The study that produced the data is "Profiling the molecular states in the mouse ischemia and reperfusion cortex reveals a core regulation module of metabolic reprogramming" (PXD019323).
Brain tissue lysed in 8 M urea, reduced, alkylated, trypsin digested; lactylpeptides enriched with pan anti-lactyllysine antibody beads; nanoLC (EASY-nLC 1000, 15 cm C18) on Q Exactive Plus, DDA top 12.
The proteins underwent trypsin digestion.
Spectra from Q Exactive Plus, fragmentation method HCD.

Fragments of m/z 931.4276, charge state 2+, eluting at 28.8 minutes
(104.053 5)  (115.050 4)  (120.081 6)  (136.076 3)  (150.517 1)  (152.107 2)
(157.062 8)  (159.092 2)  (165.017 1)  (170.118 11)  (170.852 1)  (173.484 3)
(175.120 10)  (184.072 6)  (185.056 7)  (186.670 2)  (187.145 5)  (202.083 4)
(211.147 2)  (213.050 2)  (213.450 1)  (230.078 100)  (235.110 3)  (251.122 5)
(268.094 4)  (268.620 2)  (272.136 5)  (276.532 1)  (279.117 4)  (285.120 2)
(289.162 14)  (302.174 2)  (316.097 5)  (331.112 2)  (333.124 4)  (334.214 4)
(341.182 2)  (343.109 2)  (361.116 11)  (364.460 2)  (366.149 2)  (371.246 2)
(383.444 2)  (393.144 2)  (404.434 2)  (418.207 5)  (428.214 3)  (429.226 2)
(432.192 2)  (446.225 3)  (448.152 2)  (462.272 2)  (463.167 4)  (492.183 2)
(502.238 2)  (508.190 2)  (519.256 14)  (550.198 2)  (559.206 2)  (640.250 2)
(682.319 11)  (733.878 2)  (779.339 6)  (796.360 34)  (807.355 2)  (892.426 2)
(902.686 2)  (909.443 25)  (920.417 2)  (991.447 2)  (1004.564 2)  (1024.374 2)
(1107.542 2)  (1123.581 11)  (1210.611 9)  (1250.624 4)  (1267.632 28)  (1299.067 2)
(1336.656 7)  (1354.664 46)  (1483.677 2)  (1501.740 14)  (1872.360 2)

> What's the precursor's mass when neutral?
First m/z − 1.00728, then × 2: 1860.841 Da.

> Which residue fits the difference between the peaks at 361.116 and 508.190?
For a gap of 147.074, the match is phenylalanine (F), with residue mass 147.068.

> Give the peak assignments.
175.120 (y1), 289.162 (y2), 418.207 (y3), 519.256 (y4), 682.319 (y5), 796.360 (y6), 909.443 (y7), 1123.581 (y8), 1210.611 (y9), 1267.632 (y10), 1354.664 (y11), 1501.740 (y12), 230.078 (b2), 361.116 (b3), 508.190 (b4), 272.136 (y2-NH3), 779.339 (y6-NH3), 892.426 (y7-NH3), 446.225 (y7-H2O(2+)), 1336.656 (y11-H2O), 213.050 (b2-NH3), 343.109 (b3-H2O), 202.083 (a2), 333.124 (a3), 235.110 (internal FS), 251.122 (internal MF-CO), 279.117 (internal MF), 302.174 (internal SK[+86.0368]), 366.149 (internal MFS), 104.053 (immonium M), 120.081 (immonium F), 136.076 (immonium Y)

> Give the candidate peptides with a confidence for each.
#1 DNMFSGSK[+86.0368]INYTENR: 90%

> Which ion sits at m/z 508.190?
The peak at m/z 508.190 is b4: the first 4 residues (DNMF), charge 1+.

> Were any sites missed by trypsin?
Missed sites: 0.

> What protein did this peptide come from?
Glucose-6-phosphate isomerase (Gpi, P06745), residues 82 to 96; the same sequence is also encoded elsewhere (other genes: 1).

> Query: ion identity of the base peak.
At m/z 230.078: b2, corresponding to the first 2 residues (DN), charge 1+.